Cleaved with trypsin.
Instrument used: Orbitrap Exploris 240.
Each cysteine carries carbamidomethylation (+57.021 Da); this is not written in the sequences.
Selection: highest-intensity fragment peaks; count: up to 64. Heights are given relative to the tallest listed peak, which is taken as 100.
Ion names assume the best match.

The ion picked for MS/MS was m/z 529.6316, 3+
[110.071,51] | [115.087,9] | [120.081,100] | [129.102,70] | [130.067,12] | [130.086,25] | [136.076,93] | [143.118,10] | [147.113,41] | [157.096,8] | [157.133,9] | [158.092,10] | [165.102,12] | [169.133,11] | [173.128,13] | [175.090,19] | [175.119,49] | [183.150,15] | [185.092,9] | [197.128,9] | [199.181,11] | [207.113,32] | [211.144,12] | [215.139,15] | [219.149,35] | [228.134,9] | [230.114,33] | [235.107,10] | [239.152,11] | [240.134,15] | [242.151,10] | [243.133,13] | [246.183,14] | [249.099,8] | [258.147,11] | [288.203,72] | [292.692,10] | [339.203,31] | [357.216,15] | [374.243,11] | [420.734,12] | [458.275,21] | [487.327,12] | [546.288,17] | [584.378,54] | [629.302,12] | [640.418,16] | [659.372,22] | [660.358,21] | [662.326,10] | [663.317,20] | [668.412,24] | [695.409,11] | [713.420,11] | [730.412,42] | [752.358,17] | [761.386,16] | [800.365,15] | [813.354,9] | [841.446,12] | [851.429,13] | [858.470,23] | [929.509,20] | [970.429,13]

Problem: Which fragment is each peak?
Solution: 147.11 is y1 +K, 246.18 is y2 +V, 374.24 is y3 +Q, 487.33 is y4 +L, 584.38 is y5 +P, 292.69 is y5^2, 713.42 is y6 +E, 357.22 is y6^2, 761.39 is b6, 129.10 is y1-18, 130.09 is y1-17, 695.41 is y6-18, 219.15 is a2, 339.20 is internal-PLQ, 120.08 is imm F

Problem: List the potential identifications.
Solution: VFQKEEIEPLQVK (almost certain)

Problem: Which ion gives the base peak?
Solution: The peak at m/z 120.081 is the ion imm F, which here means the immonium ion of phenylalanine.

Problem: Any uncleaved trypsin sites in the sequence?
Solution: Uncut after K4; total 1.

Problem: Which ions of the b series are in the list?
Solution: b6.

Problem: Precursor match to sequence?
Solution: The m/z should be 529.6311 in theory, so the error is +0.9 ppm.